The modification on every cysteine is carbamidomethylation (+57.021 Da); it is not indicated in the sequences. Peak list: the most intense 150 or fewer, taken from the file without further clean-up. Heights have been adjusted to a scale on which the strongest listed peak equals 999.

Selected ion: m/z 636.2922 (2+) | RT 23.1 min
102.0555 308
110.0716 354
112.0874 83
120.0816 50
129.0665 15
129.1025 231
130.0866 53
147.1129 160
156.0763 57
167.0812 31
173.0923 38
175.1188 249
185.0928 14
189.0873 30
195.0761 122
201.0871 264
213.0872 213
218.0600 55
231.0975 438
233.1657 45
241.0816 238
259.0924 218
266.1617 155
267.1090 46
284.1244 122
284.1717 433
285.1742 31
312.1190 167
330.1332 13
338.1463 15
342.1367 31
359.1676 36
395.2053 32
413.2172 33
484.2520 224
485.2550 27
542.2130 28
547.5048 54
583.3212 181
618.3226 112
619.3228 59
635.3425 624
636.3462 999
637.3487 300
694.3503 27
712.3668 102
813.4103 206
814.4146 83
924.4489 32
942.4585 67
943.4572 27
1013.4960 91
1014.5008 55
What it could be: {"EEAETEVAEHK": 0.99}
Monoisotopic mass: 1270.5677 Da
Intensity explained: 57%
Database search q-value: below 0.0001
Precursor neutral mass: 1270.570 Da
Order not shown by the fragments: none
Fragment annotation: a2 (231.10); y2 (284.17); H immonium (110.07); a1 (102.06); internal EA (201.09); b2-H2O (241.08); y1-H2O (129.10); y4 (484.25); b2 (259.09); y7 (813.41); y5 (583.32); b3-H2O (312.12); y1 (147.11); y2-H2O (266.16); y6 (712.37); y9 (1013.50); y7 13C (814.41); y8 (942.46); y9 13C (1014.50); y1-NH3 (130.09); internal EH (267.11); internal EA-CO (173.09); y3 (413.22); y8-H2O (924.45); y3-H2O (395.21); y2 13C (285.17); b5-H2O (542.21); y4 13C (485.26); y8 13C (943.46); y6-H2O (694.35); internal AEH (338.15); b3 (330.13)

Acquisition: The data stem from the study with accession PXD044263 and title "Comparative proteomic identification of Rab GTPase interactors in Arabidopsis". Derived from Arabidopsis thaliana. Sample conditions: strain: Col-0; material: roots; treatment: naphthyl acetic acid; dose: 5 µM; time: 3 days after treatment (17 days growth); medium: 0.3x Murashige and Skoog, 1% sucrose, liquid; extract: anti-GFP co-immunoprecipitation of crosslinked microsomes. Protease for the digest: trypsin. The spectra were recorded on Q Exactive.